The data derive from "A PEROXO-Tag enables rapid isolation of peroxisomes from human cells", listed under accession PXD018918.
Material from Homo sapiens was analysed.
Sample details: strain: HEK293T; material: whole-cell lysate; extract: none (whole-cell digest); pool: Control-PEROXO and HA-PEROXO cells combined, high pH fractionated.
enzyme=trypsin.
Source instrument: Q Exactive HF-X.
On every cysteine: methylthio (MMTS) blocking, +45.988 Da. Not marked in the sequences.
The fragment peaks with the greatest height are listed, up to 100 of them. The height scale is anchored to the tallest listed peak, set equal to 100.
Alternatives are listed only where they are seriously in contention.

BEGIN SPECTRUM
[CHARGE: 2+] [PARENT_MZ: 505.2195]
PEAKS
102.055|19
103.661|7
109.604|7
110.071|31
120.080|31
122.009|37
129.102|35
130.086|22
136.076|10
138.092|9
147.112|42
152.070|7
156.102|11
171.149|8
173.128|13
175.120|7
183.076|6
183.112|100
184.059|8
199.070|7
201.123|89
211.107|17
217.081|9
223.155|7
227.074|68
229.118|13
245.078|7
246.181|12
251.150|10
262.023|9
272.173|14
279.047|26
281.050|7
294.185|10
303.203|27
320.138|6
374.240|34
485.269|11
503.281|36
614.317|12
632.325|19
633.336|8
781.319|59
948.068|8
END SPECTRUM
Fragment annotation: 102.055 -> a1 | 129.102 -> y1-H2O | 130.086 -> y1-NH3 | 147.112 -> y1 | 201.123 -> a2 | 211.107 -> b2-H2O | 229.118 -> b2 | 246.181 -> y2 | 279.047 -> int. CE | 303.203 -> y3 | 374.240 -> y4 | 485.269 -> y5-H2O | 503.281 -> y5 | 614.317 -> y6-H2O | 632.325 -> y6 | 781.319 -> y7
Sequences that fit:
1. EVCEEAGVK - near certain, 99%
Mods: only the fixed ones
Molecular formula: C40H68N10O16S2
Monoisotopic mass: 1008.4256 Da
Error: -1.2 ppm
Share of listed intensity explained: 51%
Bond coverage: 7 of 8
Source protein: Diphosphoinositol polyphosphate phosphohydrolase 1 (NUDT3, O95989)
Location: 66-74
Residues whose order the peaks leave open: E1-V2